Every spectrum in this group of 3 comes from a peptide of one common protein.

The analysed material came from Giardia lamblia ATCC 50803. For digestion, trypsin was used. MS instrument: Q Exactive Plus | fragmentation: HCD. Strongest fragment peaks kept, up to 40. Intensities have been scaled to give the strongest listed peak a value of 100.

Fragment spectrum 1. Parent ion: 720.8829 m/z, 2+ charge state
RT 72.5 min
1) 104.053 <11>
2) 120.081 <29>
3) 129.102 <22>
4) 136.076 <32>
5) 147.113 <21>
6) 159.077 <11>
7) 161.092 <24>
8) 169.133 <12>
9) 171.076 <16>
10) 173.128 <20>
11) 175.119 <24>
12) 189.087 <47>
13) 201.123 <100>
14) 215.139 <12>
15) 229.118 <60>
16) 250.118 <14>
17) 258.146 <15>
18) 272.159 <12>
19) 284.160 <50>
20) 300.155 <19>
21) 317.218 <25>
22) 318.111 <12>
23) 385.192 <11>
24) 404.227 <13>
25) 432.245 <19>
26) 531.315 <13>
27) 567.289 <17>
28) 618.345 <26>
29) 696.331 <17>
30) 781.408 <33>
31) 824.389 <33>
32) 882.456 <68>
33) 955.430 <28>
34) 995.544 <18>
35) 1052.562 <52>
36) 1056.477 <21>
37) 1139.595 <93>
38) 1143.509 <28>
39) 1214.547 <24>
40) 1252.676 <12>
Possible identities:
- TSISGLTYSVDGLK - 0.99
Matched peaks:
129.10  y1-H2O
136.08  imm Y
147.11  y1
161.09  a2
171.08  b2-H2O
173.13  int. SI-CO
189.09  b2
201.12  int. SI
215.14  int. LT
258.15  int. ISG
272.16  int. GLT
284.16  b3-H2O
317.22  y3
432.25  y4
531.32  y5
618.35  y6
781.41  y7
882.46  y8
995.54  y9
1052.56  y10
1139.60  y11
1252.68  y12

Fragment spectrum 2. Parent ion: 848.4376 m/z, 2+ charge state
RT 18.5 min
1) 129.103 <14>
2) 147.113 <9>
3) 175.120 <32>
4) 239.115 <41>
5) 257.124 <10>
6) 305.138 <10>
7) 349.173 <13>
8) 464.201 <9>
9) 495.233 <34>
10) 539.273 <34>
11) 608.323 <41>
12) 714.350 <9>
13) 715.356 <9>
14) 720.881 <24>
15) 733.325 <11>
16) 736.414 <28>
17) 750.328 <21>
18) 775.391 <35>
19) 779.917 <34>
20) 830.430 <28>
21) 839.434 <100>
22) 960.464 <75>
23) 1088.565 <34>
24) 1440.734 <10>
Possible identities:
- HTQQIKPLSQADSDK - 0.99
Matched peaks:
129.10  y1-H2O
147.11  y1
239.12  b2
257.12  int. QQ
349.17  y3
464.20  y4
495.23  b4
608.32  b5
720.88  y13-NH3²⁺
736.41  b6
750.33  y7
775.39  b14²⁺
779.92  y14²⁺
839.43  precursor-H2O²⁺
960.46  y9
1088.57  y10
1440.73  y13-NH3

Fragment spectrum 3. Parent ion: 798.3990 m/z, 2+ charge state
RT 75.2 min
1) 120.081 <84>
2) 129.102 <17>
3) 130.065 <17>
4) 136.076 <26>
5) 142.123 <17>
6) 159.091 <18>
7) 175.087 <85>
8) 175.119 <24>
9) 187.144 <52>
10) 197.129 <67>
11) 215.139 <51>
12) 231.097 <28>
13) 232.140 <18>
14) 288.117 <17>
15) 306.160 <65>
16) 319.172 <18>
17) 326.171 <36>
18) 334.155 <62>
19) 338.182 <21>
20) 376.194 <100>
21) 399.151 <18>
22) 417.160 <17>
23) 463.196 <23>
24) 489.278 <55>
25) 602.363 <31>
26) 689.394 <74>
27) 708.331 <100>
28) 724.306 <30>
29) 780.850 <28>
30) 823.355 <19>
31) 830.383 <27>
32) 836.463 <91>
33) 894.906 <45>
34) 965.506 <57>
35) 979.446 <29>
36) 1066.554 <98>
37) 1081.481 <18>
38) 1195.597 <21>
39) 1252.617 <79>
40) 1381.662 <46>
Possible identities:
- LTEGETEFSLLGSGR - 0.99
Matched peaks:
120.08  imm F
175.12  y1
187.14  a2
197.13  b2-H2O
215.14  b2
231.10  int. TE
232.14  y2
288.12  int. TEG
319.17  y3
326.17  b3-H2O
376.19  y4
417.16  int. TEGE
489.28  y5
602.36  y6
689.39  y7
836.46  y8
965.51  y9
1066.55  y10
1195.60  y11
1252.62  y12
1381.66  y13

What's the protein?
Aminoacyl-histidine dipeptidase (GL50803_008407, A8BS90, Giardia intestinalis).

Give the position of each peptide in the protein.
TSISGLTYSVDGLK (55-68), HTQQIKPLSQADSDK (321-335), LTEGETEFSLLGSGR (369-383).

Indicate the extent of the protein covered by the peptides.
9% of the sequence (44 out of 506 residues).